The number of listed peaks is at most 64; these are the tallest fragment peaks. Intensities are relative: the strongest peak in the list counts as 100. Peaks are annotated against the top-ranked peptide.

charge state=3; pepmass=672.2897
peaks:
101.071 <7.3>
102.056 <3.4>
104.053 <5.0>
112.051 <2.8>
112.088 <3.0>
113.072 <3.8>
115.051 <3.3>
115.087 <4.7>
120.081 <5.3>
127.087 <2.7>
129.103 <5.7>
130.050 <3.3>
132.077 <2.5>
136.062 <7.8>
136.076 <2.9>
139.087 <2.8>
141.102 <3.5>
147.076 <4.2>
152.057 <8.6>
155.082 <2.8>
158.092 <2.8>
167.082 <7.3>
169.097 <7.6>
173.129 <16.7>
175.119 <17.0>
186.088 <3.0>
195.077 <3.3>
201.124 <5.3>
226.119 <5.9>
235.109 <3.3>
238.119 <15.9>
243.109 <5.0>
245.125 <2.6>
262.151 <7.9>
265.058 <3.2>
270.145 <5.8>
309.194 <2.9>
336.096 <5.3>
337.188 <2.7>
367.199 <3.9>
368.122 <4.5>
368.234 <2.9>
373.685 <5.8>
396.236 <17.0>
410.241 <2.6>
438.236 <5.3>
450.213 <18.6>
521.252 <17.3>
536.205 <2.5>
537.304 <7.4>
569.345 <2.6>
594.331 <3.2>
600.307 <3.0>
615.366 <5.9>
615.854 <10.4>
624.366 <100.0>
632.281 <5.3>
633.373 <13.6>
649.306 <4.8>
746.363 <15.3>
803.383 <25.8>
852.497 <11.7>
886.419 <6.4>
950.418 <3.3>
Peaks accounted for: [(175.119, "y1 +R"), (262.151, "y2 +S"), (450.213, "y4 +GM"), (521.252, "y5 +A"), (649.306, "y6 +Q"), (746.363, "y7 +P"), (373.685, "y7^2"), (803.383, "y8 +G"), (950.418, "y9 +M[Oxidation]"), (201.124, "b2 +SI"), (368.122, "b3 +S[Phospho]"), (158.092, "y1-17"), (245.125, "y2-17"), (632.281, "y6-17"), (886.419, "y9-64"), (270.145, "b3-98"), (367.199, "b4-98"), (438.236, "b5-98"), (537.304, "b6-98"), (594.331, "b7-98"), (173.129, "a2"), (243.109, "int GGQ"), (336.096, "int S[Phospho]PA"), (101.071, "immonium Q"), (104.053, "immonium M"), (112.088, "immonium R-17")]
Interpretation: SIS[Phospho]PAVGMGGQM[Oxidation]GPQAGMSR
Estimated probability: 0.95
Theoretical neutral mass: 2013.8472 Da
Precursor mass error: +0.1 ppm
Intensity explained: 41%
Bonds covered: 10 of 19
Measured neutral mass: 2013.847 Da
Order taken from the database: S1-I2, P4-Q11, G17-M18

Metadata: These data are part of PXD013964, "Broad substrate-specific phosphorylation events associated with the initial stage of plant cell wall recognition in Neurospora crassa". Organism of origin: Neurospora crassa. Experimental condition: strain: FGSC 2489; genotype: wild type; medium: Vogel's salts, pre-grown on 2% sucrose; treatment: no carbon; time: 1 hour; extract: IMAC phosphopeptide enrichment. Analysis was carried out on Q Exactive.